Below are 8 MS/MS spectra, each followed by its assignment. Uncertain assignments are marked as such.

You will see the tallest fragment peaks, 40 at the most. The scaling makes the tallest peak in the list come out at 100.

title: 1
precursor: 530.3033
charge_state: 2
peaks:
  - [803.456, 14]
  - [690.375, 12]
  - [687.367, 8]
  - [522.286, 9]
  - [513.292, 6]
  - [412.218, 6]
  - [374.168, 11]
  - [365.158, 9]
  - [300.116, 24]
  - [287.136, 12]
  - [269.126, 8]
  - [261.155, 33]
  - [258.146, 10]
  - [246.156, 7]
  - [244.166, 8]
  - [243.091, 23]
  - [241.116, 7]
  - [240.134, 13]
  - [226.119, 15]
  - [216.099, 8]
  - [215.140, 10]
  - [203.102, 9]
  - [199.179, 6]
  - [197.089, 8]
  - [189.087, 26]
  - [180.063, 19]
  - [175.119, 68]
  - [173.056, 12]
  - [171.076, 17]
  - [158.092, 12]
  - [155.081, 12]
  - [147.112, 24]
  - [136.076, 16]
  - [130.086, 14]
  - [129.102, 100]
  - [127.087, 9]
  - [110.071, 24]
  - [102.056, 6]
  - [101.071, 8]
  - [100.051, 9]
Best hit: no confident match

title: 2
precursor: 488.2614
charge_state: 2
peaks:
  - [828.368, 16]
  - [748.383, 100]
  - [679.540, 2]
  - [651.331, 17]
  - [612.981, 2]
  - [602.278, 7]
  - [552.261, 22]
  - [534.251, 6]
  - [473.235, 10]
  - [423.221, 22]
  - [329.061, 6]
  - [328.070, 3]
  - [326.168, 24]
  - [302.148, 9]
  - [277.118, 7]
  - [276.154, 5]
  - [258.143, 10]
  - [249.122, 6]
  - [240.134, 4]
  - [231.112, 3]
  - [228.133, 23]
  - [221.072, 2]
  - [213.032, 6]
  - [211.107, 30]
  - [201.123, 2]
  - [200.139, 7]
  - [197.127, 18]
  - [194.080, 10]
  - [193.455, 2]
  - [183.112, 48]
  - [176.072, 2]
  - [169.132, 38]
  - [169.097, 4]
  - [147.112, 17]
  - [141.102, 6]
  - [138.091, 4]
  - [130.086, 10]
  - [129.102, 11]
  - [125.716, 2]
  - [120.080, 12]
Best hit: unidentified

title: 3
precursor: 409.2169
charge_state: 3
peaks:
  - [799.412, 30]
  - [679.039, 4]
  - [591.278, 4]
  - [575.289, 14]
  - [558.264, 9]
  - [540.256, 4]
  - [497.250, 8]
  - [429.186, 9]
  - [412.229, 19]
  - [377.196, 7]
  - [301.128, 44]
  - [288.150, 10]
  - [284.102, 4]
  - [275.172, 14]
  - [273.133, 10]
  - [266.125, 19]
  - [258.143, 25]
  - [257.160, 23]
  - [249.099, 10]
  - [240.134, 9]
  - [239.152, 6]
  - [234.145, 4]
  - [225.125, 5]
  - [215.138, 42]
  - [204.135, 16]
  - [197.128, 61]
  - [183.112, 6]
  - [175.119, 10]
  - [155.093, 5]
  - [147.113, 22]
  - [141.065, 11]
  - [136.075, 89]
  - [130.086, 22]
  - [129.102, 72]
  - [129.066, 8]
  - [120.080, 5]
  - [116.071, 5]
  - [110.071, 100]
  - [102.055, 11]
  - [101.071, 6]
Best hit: none found

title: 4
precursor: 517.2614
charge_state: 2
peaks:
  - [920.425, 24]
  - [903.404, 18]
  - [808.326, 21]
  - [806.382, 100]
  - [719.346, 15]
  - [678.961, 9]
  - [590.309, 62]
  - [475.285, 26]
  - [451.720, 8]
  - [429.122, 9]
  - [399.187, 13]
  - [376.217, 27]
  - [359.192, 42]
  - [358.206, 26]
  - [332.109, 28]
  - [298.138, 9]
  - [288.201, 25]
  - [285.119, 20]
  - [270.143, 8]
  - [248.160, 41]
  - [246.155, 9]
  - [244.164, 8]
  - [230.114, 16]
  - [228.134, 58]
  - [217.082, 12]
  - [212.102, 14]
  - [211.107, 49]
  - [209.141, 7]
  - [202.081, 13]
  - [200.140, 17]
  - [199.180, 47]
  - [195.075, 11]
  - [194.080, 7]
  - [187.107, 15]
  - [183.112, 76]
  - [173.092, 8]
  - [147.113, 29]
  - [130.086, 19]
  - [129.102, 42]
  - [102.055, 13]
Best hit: unknown

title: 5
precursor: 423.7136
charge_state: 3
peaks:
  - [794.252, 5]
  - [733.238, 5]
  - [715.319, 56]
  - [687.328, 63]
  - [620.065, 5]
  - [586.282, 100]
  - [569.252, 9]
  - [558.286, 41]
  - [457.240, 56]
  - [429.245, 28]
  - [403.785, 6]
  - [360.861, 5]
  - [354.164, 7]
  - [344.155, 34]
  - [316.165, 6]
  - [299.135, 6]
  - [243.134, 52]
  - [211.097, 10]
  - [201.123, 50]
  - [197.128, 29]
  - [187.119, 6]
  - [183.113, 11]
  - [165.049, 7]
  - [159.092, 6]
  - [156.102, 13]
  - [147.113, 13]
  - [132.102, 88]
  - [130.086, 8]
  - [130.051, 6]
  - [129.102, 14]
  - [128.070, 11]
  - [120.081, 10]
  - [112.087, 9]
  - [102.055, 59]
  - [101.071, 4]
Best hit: no reliable match

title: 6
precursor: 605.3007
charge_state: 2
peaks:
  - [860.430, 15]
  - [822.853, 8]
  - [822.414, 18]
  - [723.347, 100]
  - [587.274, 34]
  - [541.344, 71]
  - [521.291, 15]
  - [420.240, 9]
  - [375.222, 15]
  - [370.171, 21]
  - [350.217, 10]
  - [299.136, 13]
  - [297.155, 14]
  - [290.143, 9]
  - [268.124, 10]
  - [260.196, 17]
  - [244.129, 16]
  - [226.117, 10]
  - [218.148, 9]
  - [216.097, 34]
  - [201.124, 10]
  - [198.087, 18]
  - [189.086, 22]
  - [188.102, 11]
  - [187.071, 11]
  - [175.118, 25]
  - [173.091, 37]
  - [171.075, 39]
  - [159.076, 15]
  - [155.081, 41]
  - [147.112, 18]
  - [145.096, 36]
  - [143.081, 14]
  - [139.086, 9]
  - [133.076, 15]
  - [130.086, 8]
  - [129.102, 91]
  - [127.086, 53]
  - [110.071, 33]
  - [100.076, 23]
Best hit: unknown

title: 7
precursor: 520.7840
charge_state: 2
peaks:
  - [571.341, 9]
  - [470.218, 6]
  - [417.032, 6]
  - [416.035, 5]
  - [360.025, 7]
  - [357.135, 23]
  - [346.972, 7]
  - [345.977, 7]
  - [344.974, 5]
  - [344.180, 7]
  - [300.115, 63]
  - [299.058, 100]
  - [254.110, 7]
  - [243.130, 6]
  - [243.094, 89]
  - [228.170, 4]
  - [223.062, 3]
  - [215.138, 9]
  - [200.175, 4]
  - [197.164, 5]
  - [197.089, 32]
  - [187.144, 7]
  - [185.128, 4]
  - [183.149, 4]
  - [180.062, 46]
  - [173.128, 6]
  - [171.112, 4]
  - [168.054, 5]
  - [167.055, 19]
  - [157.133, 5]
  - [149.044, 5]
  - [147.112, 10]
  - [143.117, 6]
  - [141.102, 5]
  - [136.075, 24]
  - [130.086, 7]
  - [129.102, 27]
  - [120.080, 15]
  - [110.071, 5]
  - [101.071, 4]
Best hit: unknown

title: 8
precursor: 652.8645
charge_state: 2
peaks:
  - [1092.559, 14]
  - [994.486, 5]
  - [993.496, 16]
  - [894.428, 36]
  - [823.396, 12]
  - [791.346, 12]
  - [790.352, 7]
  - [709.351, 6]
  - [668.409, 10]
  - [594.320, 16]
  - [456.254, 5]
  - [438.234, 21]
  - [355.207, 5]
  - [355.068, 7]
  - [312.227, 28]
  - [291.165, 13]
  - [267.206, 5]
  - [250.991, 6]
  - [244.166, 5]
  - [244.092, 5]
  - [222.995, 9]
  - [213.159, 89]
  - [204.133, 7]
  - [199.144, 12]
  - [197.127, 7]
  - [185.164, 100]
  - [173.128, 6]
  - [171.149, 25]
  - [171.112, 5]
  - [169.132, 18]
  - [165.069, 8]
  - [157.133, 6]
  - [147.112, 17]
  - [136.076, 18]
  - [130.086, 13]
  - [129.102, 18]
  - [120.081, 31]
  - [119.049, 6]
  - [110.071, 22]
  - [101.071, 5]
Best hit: no confident match

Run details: This one is from Saccharomycopsis capsularis. Enzymatic digestion was performed using trypsin. The peptides were measured on Q Exactive. These are deconvoluted peaks, so an ion of higher charge, the precursor included, can appear at its 1+ m/z.